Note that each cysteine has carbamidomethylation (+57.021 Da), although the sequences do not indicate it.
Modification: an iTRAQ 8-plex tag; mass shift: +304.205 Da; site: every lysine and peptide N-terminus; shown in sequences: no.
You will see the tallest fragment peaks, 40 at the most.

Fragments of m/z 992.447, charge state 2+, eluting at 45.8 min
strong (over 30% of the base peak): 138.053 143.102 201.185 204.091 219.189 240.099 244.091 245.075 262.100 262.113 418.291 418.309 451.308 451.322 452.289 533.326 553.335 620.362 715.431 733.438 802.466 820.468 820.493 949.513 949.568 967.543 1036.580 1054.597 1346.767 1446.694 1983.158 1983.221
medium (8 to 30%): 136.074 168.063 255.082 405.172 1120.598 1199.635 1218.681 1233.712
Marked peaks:
- imm. Y, 136.074
- y2-H2O, 245.075
- b1, 418.291
- b2, 533.326
- b3, 620.362
- b4-H2O, 715.431
- b4, 733.438
- b5-H2O, 802.466
- b5, 820.468
- b6-H2O, 949.513
- b6, 967.543
- b7-H2O, 1036.580
- b8-H2O, 1199.635
Interpretation: LDSLSFSYNNFEED - fairly high
Modified residues: only the fixed ones | Elemental formula: C81[13C]7H126N19[15N]O32 | Calculated mass: 1982.9052 Da | Backbone bonds with an ion: 6 of 13 | Protein match: Antifungal protein 1 (P86920) | Residues: 1-14 | Organism: Arachis hypogaea | Neutral mass: 1982.879 Da | Order not shown by the fragments: S7-D14

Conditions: Sample: Arachis hypogaea. Peptides were generated by digestion with trypsin. Run on TripleTOF 5600.